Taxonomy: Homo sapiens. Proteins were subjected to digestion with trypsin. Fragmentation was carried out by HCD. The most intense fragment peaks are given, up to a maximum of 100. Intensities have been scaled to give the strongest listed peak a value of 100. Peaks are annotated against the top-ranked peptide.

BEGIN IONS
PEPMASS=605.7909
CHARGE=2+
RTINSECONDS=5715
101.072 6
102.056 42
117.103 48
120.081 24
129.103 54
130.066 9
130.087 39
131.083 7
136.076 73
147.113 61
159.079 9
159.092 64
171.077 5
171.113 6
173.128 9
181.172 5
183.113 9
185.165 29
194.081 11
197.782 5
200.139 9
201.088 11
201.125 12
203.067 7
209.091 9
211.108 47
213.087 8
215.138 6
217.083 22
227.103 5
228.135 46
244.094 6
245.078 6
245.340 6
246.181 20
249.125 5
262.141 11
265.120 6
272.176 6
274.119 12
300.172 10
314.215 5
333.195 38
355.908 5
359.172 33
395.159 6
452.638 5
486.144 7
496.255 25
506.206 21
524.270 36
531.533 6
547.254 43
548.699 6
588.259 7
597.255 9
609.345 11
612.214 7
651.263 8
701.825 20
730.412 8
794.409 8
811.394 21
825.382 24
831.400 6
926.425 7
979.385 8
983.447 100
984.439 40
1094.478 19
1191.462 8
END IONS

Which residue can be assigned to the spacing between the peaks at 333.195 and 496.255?
The spacing comes out at 163.060. That corresponds to tyrosine (Y), residue mass 163.063.

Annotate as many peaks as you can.
y(1) +K at 147.11; y(2) +W at 333.20; y(3) +Y at 496.26; y(4) +L at 609.35; y(6) +SD at 811.39; y(7) +N(deam) at 926.43; y(8) +G at 983.45; b(2) +VQ at 228.14; y(1)-H2O at 129.10; y(1)-NH3 at 130.09; y(9)-NH3 at 1094.48; y(9)-H2O++ at 547.25; b(2)-NH3 at 211.11; a(2) at 200.14; int. N(deam)S at 203.07; immonium Q at 101.07; immonium Y at 136.08; immonium W at 159.09

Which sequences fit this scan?
VQGN(deam)SDLYWK
Match probability: 99%

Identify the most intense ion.
m/z 983.447 = y(8); the last 8 residues (GNSDLYWK), charge 1+.

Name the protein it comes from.
Transient receptor potential cation channel subfamily M member 4 (TRPM4, Q8TD43), residues 1050 to 1059.

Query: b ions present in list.
b2.